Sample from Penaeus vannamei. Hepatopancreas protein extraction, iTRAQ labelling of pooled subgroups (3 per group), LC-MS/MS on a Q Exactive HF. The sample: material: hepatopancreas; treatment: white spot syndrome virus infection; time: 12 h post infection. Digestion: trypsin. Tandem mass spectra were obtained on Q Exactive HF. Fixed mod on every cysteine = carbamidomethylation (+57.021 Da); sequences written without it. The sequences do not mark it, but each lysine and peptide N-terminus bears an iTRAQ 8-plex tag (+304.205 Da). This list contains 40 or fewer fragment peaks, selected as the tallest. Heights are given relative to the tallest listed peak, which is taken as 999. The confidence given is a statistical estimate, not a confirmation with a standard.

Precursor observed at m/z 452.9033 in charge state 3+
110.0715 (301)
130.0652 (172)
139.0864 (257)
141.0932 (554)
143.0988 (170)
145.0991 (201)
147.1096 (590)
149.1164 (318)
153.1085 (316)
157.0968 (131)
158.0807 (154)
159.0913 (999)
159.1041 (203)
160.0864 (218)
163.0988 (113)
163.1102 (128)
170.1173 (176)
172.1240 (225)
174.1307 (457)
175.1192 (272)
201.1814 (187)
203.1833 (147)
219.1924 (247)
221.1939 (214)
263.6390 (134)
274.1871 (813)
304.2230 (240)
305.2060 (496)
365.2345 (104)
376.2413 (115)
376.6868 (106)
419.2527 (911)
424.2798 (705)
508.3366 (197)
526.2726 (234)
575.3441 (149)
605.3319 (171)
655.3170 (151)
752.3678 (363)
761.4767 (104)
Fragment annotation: 110.07 = imm. H; 159.09 = imm. W; 175.12 = y1; 263.64 = y4²⁺; 274.19 = y2; 376.69 = y6²⁺; 419.25 = b1; 526.27 = y4; 605.33 = b2; 655.32 = y5; 752.37 = y6
Possible sequences:
* NWPEHDVR - 0.99
Modified residues: only the fixed ones; Elemental formula: C53[13C]7H89N18[15N]O17; Precursor error: -0.6 ppm; Explained intensity: 38%; Bonds covered: 6 of 7; From protein: Malic enzyme (C7M84_009761, A0A423T5V2); Location: 194-201; Protein's organism: Penaeus vannamei; Precursor neutral mass: 1355.688 Da